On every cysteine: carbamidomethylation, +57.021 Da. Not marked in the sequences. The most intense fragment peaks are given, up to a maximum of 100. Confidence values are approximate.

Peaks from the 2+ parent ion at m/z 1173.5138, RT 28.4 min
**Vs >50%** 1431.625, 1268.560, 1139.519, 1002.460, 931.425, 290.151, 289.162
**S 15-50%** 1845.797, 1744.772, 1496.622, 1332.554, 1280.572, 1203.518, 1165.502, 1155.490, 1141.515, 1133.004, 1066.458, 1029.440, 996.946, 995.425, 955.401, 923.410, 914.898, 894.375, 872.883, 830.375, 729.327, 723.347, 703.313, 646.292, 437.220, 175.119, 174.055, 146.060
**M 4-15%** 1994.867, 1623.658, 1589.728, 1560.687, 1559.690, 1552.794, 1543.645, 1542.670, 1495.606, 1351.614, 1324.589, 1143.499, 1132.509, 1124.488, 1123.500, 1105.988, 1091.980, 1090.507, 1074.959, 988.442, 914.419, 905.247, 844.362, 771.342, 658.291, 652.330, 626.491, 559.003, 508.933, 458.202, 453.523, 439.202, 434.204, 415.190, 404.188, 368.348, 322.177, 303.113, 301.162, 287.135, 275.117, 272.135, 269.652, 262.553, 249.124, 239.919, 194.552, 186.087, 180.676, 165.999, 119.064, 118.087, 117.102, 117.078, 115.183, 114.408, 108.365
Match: VW[Trp->Kynurenin]FTGQQYEHATTM[Oxidation]NQDNR
Match probability: 0.90
Mods: oxidation to kynurenine on W2 and oxidation on M14
Precursor error: -0.0 ppm
Cleavages seen: 12 of 18
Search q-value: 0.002
Peak assignments:
289.16	y(2)
1139.52	y(10)-CH4SO
1002.46	y(9)-CH4SO
290.15	b(2)
931.43	y(8)-CH4SO
1268.56	y(11)-CH4SO
1431.63	y(12)-CH4SO
1141.52	precursor-CH4SO^2+
1203.52	y(10)
1066.46	y(9)
995.43	y(8)
830.38	y(7)-CH4SO
729.33	y(6)-CH4SO
437.22	b(3)
1332.55	y(11)
1280.57	b(10)
646.29	y(5)
923.41	y(16)-CH4SO^2+
955.40	y(16)^2+
894.38	y(7)
1744.77	y(15)-CH4SO
175.12	y(1)
1029.44	b(17)^2+
723.35	b(6)
1560.69	y(13)-CH4SO iso1
1351.61	b(11)
272.14	b(2)-H2O
1559.69	y(13)-CH4SO
1143.50	b(9)
287.14	internal TGQ
434.20	internal FTGQ
404.19	y(3)
439.20	internal W[Trp->Kynurenin]FT

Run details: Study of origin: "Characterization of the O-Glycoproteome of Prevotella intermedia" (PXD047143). In terms of species, the sample is from Prevotella intermedia ATCC 25611 = DSM 20706. The sample: strain: ATCC 25611. The proteins were cleaved with trypsin. Acquired on Orbitrap Fusion Lumos.